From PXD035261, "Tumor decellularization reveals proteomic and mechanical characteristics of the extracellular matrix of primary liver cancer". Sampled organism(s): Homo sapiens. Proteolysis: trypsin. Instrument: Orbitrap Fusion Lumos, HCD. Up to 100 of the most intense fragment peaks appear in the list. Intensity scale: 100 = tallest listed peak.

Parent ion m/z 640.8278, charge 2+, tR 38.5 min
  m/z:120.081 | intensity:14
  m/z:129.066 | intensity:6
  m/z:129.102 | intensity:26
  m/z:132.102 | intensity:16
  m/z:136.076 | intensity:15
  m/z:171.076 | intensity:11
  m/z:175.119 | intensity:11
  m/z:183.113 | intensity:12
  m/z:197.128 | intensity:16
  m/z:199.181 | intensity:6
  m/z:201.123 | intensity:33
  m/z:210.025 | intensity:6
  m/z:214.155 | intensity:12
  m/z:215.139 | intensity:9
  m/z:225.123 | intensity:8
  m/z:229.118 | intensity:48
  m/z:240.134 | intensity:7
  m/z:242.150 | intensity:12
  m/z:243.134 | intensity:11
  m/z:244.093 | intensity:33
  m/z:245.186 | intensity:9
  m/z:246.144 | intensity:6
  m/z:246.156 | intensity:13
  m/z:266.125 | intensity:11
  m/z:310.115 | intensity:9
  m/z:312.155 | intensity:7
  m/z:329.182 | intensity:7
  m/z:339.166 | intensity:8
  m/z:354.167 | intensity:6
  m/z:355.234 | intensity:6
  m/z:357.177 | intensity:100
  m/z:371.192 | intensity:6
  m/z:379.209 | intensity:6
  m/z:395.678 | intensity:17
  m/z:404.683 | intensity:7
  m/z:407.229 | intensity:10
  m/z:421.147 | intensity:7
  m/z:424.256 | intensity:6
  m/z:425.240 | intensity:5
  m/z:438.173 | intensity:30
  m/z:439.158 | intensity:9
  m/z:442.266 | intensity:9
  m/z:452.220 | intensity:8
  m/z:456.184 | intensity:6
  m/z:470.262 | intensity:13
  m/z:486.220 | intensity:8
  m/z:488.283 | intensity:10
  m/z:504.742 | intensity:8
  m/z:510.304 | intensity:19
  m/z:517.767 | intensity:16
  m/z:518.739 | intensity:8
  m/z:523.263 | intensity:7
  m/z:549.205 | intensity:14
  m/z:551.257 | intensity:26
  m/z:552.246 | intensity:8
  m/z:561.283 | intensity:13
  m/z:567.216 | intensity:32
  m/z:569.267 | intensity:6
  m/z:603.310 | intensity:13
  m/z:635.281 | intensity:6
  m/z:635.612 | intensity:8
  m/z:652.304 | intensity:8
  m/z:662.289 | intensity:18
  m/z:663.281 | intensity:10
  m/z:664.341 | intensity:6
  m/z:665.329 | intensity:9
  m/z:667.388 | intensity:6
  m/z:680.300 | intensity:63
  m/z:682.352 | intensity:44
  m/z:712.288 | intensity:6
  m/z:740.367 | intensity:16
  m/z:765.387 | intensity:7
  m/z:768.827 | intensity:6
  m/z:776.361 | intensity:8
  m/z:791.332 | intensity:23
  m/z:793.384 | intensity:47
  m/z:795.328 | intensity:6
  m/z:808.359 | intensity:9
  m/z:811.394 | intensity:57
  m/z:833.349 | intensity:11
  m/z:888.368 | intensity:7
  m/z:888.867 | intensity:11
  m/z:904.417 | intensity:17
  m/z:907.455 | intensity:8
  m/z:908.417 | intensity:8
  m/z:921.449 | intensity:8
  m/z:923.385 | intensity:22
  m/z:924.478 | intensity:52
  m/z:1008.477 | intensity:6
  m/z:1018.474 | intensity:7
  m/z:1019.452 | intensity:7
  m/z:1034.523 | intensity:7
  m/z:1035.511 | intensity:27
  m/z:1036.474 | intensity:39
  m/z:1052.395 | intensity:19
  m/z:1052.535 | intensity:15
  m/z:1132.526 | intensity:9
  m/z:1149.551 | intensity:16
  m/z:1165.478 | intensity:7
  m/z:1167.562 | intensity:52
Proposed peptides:
  IDQLEGDHQLI (99%)
Modified residues: none
Calculated mass: 1279.6408 Da
Error: +0.2 ppm
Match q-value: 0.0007
Species: Homo sapiens
Precursor neutral mass: 1279.641 Da
Cleavage: one end was not made by the enzyme
Residues whose order the peaks leave open: G6-D7
Fragment annotation:
b3: 357.177
y7: 811.394
y8: 924.478
y10: 1167.562
b2: 229.118
y7-H2O: 793.384
y6: 682.352
b9: 1036.474
internal-DQ: 244.093
a2: 201.123
internal-GDHQ: 438.173
y9-NH3: 1035.511
y4: 510.304
b10: 1149.551
y1: 132.102
y9-H2O^2: 517.767
y9: 1052.535
b4: 470.262
internal-QL-CO: 214.155
internal-QL: 242.150
internal-HQ: 266.125
internal-LE: 243.134
internal-GDH: 310.115
b10-NH3: 1132.526
y6-NH3: 665.329
internal-EGDH: 439.158
a4: 442.266
y2: 245.186
internal-LE-CO: 215.139
y8-NH3: 907.455
b8: 908.417
internal-DQLE: 486.220
b9^2: 518.739
b3-H2O: 339.166
internal-LE-H2O: 225.123
y9-H2O: 1034.523
a3: 329.182
y3-H2O: 355.234
y6-H2O: 664.341
internal-QLE: 371.192
a9: 1008.477
internal-HQL: 379.209